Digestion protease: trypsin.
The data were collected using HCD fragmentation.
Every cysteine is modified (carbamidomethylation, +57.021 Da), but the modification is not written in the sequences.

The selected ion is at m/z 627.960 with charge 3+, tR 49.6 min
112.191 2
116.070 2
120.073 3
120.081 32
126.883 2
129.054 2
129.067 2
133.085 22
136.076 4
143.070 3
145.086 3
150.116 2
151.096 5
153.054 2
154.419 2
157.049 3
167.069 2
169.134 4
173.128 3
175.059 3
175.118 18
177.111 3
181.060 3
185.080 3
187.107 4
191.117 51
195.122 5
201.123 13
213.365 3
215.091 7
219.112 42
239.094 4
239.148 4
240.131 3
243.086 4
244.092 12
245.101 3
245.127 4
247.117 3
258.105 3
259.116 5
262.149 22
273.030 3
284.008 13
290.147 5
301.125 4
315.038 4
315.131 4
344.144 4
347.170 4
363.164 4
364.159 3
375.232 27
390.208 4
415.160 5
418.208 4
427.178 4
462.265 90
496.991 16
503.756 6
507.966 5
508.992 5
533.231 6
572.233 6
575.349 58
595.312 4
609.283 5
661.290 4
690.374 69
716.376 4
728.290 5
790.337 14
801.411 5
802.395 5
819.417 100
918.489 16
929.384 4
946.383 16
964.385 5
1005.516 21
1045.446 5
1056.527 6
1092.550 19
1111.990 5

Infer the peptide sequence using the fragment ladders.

At charge 3+, a precursor m/z of 627.960 gives a neutral mass of 1880.858 Da.

The y series goes from the C-terminus, and its starting value is water plus a proton (19.018):
y1 175.118: +156.100 = R
y2 262.149: +87.031 = S
y3 375.232: +113.083 = L/I
y4 462.265: +87.033 = S
y5 575.349: +113.084 = L/I
y6 690.374: +115.025 = D
y7 819.417: +129.043 = E
y8 918.489: +99.072 = V
y9 1005.516: +87.027 = S
y10 1092.550: +87.034 = S
Between the last y ion and the whole peptide (MH+): 789.32 = an open gap

b series, read from the N-terminus, beginning at a proton (1.007):
b2 219.112: +218.105 = a gap that may be A + F (this step gives no order)
b3 290.147: +71.035 = A
b4 347.170: +57.023 = G
b5 418.208: +71.038 = A
b6 533.231: +115.023 = D
b7 661.290: +128.059 = Q
b8 790.337: +129.047 = E
b10 964.385: +174.048 = perhaps S + S

Combined: <gap 218.105>AGADQESSVEDLSLSR. These steps give only the mass of each gap. Any L could be I.

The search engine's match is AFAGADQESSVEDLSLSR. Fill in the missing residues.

218.105: AF, 218.106 by calculation
Whole peptide: calculated 1880.875 Da, measured 1880.858.

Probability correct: 0.90
Annotation: {"175.12": "y1 +R", "262.15": "y2 +S", "375.23": "y3 +L", "462.27": "y4 +S", "575.35": "y5 +L", "690.37": "y6 +D", "819.42": "y7 +E", "918.49": "y8 +V", "1005.52": "y9 +S", "1092.55": "y10 +S", "219.11": "b2 +AF", "290.15": "b3 +A", "347.17": "b4 +G", "418.21": "b5 +A", "533.23": "b6 +D", "661.29": "b7 +Q", "790.34": "b8 +E", "964.39": "b10 +SS", "245.13": "y2-NH3", "801.41": "y7-H2O", "802.40": "y7-NH3", "946.38": "b10-H2O", "1045.45": "b11-H2O", "191.12": "a2", "129.07": "int. AG", "173.13": "int. LS-CO", "187.11": "int. SV", "201.12": "int. LS", "244.09": "int. DQ", "258.11": "int. QE", "315.13": "int. ADQ", "344.14": "int. VED", "120.08": "Imm-F"}